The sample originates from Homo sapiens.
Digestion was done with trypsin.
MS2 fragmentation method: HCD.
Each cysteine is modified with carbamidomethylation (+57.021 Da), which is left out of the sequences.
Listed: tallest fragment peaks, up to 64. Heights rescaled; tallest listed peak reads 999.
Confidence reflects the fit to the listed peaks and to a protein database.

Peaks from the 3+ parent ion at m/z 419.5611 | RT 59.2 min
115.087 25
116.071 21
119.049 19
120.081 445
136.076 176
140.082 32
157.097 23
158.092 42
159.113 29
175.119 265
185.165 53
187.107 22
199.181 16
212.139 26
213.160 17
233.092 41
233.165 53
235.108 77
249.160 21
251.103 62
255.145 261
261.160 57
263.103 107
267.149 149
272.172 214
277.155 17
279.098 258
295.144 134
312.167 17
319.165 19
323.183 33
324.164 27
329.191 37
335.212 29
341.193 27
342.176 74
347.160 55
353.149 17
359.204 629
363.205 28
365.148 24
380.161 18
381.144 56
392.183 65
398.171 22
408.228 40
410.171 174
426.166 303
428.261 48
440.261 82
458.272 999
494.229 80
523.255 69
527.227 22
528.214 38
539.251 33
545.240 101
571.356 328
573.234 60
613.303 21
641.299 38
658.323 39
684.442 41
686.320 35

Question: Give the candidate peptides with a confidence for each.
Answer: YDFFLLVSPR
Probability: 99%

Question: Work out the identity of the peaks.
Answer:
175.119: y1
272.172: y2
359.204: y3
458.272: y4
571.356: y5
684.442: y6
279.098: b2
426.166: b3
573.234: b4
686.320: b5
158.092: y1-17
255.145: y2-17
341.193: y3-18
342.176: y3-17
440.261: y4-18
251.103: a2
398.171: a3
545.240: a4
658.323: a5
159.113: int(VS-28)
185.165: int(LV-28)
187.107: int(VS)
213.160: int(LV)
233.165: int(FL-28)
235.108: int(DF-28)
261.160: int(FL)
263.103: int(DF)
267.149: int(FF-28)
295.144: int(FF)
408.228: int(FFL)
410.171: int(DFF)
523.255: int(DFFL)
120.081: F immonium
136.076: Y immonium

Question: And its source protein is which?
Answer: Interferon-inducible GTPase 5 (IRGC, Q6NXR0), residues 134 to 143.

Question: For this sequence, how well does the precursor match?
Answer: The calculated m/z is 419.5606, so the error is +1.1 ppm.